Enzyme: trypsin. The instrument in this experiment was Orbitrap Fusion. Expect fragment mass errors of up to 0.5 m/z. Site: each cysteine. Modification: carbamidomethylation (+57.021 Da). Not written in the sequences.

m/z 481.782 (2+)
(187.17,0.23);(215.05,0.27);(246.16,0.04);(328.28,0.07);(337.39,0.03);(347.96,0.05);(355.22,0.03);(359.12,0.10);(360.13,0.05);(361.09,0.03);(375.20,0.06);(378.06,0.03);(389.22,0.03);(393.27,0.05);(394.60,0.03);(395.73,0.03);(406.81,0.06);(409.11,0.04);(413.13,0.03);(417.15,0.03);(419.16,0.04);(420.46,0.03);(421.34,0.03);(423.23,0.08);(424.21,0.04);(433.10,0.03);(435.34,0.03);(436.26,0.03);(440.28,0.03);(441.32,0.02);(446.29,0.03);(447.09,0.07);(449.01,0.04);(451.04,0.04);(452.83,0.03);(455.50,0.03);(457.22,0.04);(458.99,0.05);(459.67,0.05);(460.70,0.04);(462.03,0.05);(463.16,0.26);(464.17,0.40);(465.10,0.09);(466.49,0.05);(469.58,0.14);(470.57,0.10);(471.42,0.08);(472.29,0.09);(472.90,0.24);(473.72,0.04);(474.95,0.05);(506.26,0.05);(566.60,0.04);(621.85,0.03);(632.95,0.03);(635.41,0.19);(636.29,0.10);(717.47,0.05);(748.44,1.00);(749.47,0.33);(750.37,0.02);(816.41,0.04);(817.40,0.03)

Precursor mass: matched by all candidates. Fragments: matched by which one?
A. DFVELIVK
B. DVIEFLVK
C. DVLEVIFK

DVIEFLVK (B). How many b and y ions match? 6 for A, 12 for B and 10 for C.

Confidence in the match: 99%
Peak assignments: 246.16: y2; 359.12: y3; 506.26: y4; 635.41: y5; 748.44: y6; 215.05: b2; 328.28: b3; 457.22: b4; 717.47: b6; 816.41: b7; 187.17: a2; 472.90: precursor-H2O²⁺; 636.29: y5 iso1; 749.47: y6 iso1